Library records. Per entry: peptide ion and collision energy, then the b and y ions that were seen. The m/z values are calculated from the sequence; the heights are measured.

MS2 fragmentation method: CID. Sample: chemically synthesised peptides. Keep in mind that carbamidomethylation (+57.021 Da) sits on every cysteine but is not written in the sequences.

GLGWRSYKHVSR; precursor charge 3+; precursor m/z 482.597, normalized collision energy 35
171.113, 4 (b2)
175.119, 4 (y1)
181.113, 1 (y3(2+))
228.134, 1 (b3)
249.643, 37 (y4(2+))
262.151, 9 (y2)
313.690, 2 (y5(2+))
329.177, 1 (b6(2+))
361.219, 26 (y3)
395.222, 1 (y6(2+))
414.214, 1 (b4)
438.738, 3 (y7(2+))
474.756, 2 (b8(2+))
498.278, 32 (y4)
516.789, 3 (y8(2+))
543.286, 3 (b9(2+))
570.315, 1 (b5)
592.820, 6 (b10(2+))
609.828, 6 (y9(2+))
626.373, 2 (y5)
636.336, 4 (b11(2+))
638.339, 100 (y10(2+))
657.347, 1 (b6)
694.881, 1 (y11(2+))
789.437, 1 (y6)
820.410, 8 (b7)
876.469, 1 (y7)
948.505, 15 (b8)
1032.570, 1 (y8)
1085.564, 1 (b9)

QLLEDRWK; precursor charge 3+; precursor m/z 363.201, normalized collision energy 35
147.113, 1 (y1)
242.150, 3 (b2)
245.150, 22 (y3(2+))
302.664, 100 (y4(2+))
333.192, 1 (y2)
355.234, 1 (b3)
367.185, 18 (y5(2+))
378.206, 1 (b6(2+))
423.727, 88 (y6(2+))
471.246, 8 (b7(2+))
480.269, 7 (y7(2+))
484.277, 4 (b4)
489.293, 2 (y3)
599.304, 1 (b5)
604.320, 1 (y4)
733.363, 1 (y5)
755.405, 1 (b6)

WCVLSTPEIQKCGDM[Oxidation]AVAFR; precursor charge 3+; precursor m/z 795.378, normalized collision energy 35
282.169, 1 (y5(2+))
322.187, 1 (y2)
347.117, 17 (b2)
393.224, 5 (y3)
413.200, 1 (y7(2+))
441.711, 1 (y8(2+))
446.186, 13 (b3)
492.293, 2 (y4)
559.270, 8 (b4)
563.330, 3 (y5)
585.773, 3 (y10(2+))
646.302, 2 (b5)
649.803, 3 (y11(2+))
706.345, 4 (y12(2+))
710.365, 10 (y6)
747.349, 4 (b6)
770.866, 3 (y13(2+))
780.371, 2 (b13(2+))
819.392, 47 (y14(2+))
825.392, 1 (y7)
837.884, 6 (b14(2+))
844.402, 1 (b7)
869.916, 19 (y15(2+))
882.414, 4 (y8)
913.432, 51 (y16(2+))
969.974, 66 (y17(2+))
973.445, 2 (b8)
996.455, 1 (b17(2+))
1019.508, 100 (y18(2+))
1031.973, 3 (b18(2+))
1042.444, 3 (y9)
1086.529, 3 (b9)
1170.539, 1 (y10)
1214.587, 1 (b10)
1298.598, 1 (y11)
1342.682, 1 (b11)
1411.682, 1 (y12)

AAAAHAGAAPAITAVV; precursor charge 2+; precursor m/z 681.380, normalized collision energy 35
214.119, 1 (b3)
217.155, 3 (y2)
285.156, 1 (b4)
288.192, 1 (y3)
311.159, 1 (b8(2+))
389.239, 4 (y4)
395.204, 1 (b10(2+))
422.215, 1 (b5)
430.722, 1 (b11(2+))
487.264, 3 (b12(2+))
493.252, 2 (b6)
502.324, 2 (y5)
537.788, 8 (b13(2+))
539.306, 1 (y12(2+))
550.273, 4 (b7)
573.307, 51 (b14(2+))
573.361, 51 (y6)
574.825, 1 (y13(2+))
610.343, 3 (y14(2+))
621.310, 4 (b8)
622.841, 100 (b15(2+))
670.413, 8 (y7)
692.347, 10 (b9)
741.451, 2 (y8)
789.400, 1 (b10)
812.488, 1 (y9)
860.437, 2 (b11)
869.509, 1 (y10)
940.546, 1 (y11)
973.521, 13 (b12)
1074.569, 5 (b13)
1077.605, 1 (y12)
1145.606, 9 (b14)
1148.642, 1 (y13)
1244.675, 1 (b15)

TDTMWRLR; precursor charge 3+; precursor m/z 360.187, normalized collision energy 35
144.605, 1 (y2(2+))
175.119, 1 (y1)
217.082, 19 (b2)
222.656, 1 (y3(2+))
288.203, 1 (y2)
318.130, 1 (b3)
381.216, 8 (y5(2+))
396.179, 1 (b6(2+))
431.739, 100 (y6(2+))
444.304, 1 (y3)
449.170, 1 (b4)
452.721, 1 (b7(2+))
489.253, 34 (y7(2+))
630.383, 1 (y4)
635.249, 1 (b5)
761.424, 1 (y5)
791.350, 1 (b6)
862.472, 1 (y6)

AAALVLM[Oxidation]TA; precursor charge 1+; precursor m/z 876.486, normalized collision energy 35
327.203, 6 (b4)
338.138, 3 (y3)
426.271, 24 (b5)
451.222, 22 (y4)
539.355, 49 (b6)
550.291, 11 (y5)
663.375, 8 (y6)
686.391, 100 (b7)
734.412, 13 (y7)
787.438, 88 (b8)
805.449, 1 (y8)